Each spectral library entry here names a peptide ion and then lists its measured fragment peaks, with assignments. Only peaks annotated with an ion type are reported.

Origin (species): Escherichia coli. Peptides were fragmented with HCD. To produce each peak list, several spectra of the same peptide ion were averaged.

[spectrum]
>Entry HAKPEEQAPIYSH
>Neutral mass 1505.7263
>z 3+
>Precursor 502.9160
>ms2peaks
m/z=136.076, I=23 "Imm-Y" / m/z=156.077, I=100 "y1" / m/z=181.109, I=13 "a2" / m/z=183.149, I=37 "internal PI-CO" / m/z=199.108, I=10 "internal PE-CO"
m/z=209.103, I=39 "b2" / m/z=211.144, I=24 "internal PI" / m/z=225.098, I=23 "y2-H2O" / m/z=227.103, I=21 "internal PE" / m/z=243.109, I=49 "y2"
m/z=308.659, I=29 "y5++" / m/z=337.197, I=7 "b3" / m/z=356.146, I=10 "internal PEE" / m/z=374.208, I=10 "internal PIY" / m/z=406.172, I=38 "y3"
m/z=410.700, I=7 "b7++" / m/z=437.214, I=7 "b8-H2O++" / m/z=437.708, I=6 "b8-NH3++" / m/z=446.219, I=8 "b8++" / m/z=461.240, I=8 "internal PIYS"
m/z=494.747, I=9 "b9++" / m/z=501.251, I=8 "y4-H2O" / m/z=519.261, I=19 "y4" / m/z=598.302, I=8 "y5-H2O" / m/z=616.310, I=36 "y5"
m/z=674.324, I=10 "b6-H2O" / m/z=687.348, I=7 "y6" / m/z=692.330, I=6 "b6" / m/z=891.439, I=8 "b8"
Confidence in the match: 0.99

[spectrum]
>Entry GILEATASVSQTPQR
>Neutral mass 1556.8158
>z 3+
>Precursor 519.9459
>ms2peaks
m/z=143.118, I=100 "a2" / m/z=171.113, I=33 "b2" / m/z=175.119, I=93 "y1" / m/z=383.203, I=13 "y3-NH3" / m/z=400.230, I=62 "y3"
m/z=501.277, I=44 "y4" / m/z=629.336, I=27 "y5" / m/z=698.357, I=16 "y6-H2O" / m/z=716.368, I=70 "y6" / m/z=902.469, I=19 "y8"
Confidence in the match: 0.99

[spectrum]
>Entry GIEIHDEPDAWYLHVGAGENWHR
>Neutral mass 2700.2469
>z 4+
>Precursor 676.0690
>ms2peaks
m/z=136.076, I=76 "Imm-Y" / m/z=143.118, I=100 "a2" / m/z=159.092, I=85 "Imm-W" / m/z=171.113, I=35 "b2" / m/z=175.119, I=44 "y1"
m/z=209.140, I=14 "internal HV-CO" / m/z=213.087, I=13 "internal PD" / m/z=228.134, I=19 "internal VGA" / m/z=237.135, I=12 "internal HV" / m/z=253.093, I=13 "internal HD"
m/z=300.155, I=14 "b3" / m/z=312.179, I=16 "y2" / m/z=350.218, I=6 "internal LHV" / m/z=380.194, I=7 "internal EIH" / m/z=382.135, I=7 "internal HDE"
m/z=498.257, I=12 "y3" / m/z=581.779, I=25 "y10++" / m/z=612.303, I=16 "y4" / m/z=638.323, I=10 "y11++" / m/z=719.852, I=12 "y12++"
m/z=794.369, I=20 "b7" / m/z=798.364, I=14 "y6" / m/z=848.417, I=12 "y14++" / m/z=869.403, I=10 "y7" / m/z=909.396, I=9 "y8-NH3"
m/z=926.423, I=67 "y8" / m/z=954.457, I=13 "y16++" / m/z=1006.442, I=10 "b9" / m/z=1008.465, I=9 "y9-NH3" / m/z=1025.491, I=38 "y9"
m/z=1077.485, I=18 "b10" / m/z=1162.551, I=15 "y10"
Confidence in the match: 0.99